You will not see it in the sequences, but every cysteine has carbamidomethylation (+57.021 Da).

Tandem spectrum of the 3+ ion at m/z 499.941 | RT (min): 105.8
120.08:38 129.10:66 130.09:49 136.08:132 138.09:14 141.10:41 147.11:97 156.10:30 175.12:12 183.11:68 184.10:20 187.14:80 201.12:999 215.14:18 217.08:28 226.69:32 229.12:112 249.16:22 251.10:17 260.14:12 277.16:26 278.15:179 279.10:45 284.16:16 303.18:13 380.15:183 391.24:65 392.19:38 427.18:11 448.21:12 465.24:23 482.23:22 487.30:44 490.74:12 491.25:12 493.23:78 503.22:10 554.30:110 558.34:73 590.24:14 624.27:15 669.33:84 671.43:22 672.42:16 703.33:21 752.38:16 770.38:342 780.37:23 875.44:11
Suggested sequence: TIYSSFQLAALQR
Estimated confidence: 90%
Observed mass: 1496.801 Da | Stretches of unproven order: T1-I2, Y3-S4, S5-Q7, A10-L11
Peak identities: 120.08: immonium F | 136.08: immonium Y | 175.12: y1 | 187.14: a2 | 215.14: b2 | 303.18: y2 | 465.24: b4 | 487.30: y4 | 558.34: y5 | 671.43: y6

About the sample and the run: Taxon: Homo sapiens. The sample: strain: HEK293T; material: nuclear extract; extract: pull-down with biotinylated G4-containing core promoter DNA; treatment: vehicle (DMSO). The sample was digested using trypsin. Instrument: Orbitrap Exploris 480 (fragmentation by HCD).